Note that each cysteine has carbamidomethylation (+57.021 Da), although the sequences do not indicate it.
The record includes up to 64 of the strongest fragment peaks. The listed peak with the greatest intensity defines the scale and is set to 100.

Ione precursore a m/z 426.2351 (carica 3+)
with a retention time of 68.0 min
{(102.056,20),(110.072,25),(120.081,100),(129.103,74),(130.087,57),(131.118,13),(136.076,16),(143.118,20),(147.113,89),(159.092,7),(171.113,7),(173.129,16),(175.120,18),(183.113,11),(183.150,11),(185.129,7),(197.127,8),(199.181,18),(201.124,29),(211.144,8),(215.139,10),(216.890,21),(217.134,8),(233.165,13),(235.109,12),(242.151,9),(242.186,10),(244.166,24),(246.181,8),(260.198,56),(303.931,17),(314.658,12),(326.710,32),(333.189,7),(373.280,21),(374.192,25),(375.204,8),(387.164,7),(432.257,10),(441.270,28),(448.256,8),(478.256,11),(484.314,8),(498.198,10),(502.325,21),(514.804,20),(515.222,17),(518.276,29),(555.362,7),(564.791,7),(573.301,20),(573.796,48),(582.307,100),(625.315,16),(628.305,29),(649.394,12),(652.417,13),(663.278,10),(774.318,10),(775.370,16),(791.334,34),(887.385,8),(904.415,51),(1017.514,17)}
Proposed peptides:
1. LQRDDFEILK: 99%
Modified residues: none
Molecular formula: C57H93N15O18
Theoretical neutral mass: 1275.6823 Da
Precursor mass error: +0.9 ppm
Explained intensity: 59%
Backbone bonds with an ion: 7 of 9
Precursor neutral mass: 1275.683 Da
Ions assigned: immonium E (102.06); immonium F (120.08); y1-H2O (129.10); y1-NH3 (130.09); y1 (147.11); b2 (242.15); y2-H2O (242.19); y2 (260.20); b5(2+) (314.66); y3 (373.28); internal RDD (387.16); y4-H2O (484.31); y4 (502.33); internal QRDD (515.22); y8(2+) (518.28); y9-H2O(2+) (573.30); y9-NH3(2+) (573.80); y9(2+) (582.31); b5 (628.31); y5 (649.39); b6 (775.37); b7-NH3 (887.39); b7 (904.42); b8 (1017.51)

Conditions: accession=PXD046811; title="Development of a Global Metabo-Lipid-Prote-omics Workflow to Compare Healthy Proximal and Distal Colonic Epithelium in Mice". Taxon: Mus musculus. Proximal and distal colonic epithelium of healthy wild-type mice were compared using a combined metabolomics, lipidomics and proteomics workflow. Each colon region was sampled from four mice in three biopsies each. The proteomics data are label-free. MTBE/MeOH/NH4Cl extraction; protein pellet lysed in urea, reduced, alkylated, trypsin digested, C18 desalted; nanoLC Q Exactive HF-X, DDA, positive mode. Sample details: genotype: wild type; health: healthy. Cleavage enzyme: trypsin. For these measurements the instrument was Q Exactive HF-X and fragmentation was done by HCD.